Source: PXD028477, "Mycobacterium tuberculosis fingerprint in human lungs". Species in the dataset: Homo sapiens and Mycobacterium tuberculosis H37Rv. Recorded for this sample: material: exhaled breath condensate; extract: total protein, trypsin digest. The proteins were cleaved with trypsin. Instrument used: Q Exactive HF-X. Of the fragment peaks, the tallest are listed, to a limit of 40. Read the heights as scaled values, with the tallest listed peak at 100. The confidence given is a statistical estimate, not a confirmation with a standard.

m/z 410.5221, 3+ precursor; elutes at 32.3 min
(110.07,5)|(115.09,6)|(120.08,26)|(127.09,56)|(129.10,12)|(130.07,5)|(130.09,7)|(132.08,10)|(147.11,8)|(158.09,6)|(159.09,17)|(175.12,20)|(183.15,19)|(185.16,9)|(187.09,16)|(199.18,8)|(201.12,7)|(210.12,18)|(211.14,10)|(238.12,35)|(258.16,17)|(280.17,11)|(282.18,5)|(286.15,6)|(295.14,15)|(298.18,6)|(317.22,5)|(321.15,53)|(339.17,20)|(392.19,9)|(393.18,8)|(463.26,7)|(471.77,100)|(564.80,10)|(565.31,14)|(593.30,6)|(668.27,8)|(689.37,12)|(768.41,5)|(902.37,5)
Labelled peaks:
mz,ion
147.11,y1 +K
317.22,y3 +GL
668.27,y5 +C[Cysteinyl]E
902.37,y7 +SF
129.10,y1-H2O
130.09,y1-NH3
185.16,a2
120.08,F immonium
Plausible peptides:
1. VLDSFC[Cysteinyl]EGLK, 0.40
Precursor neutral mass: 1228.544 Da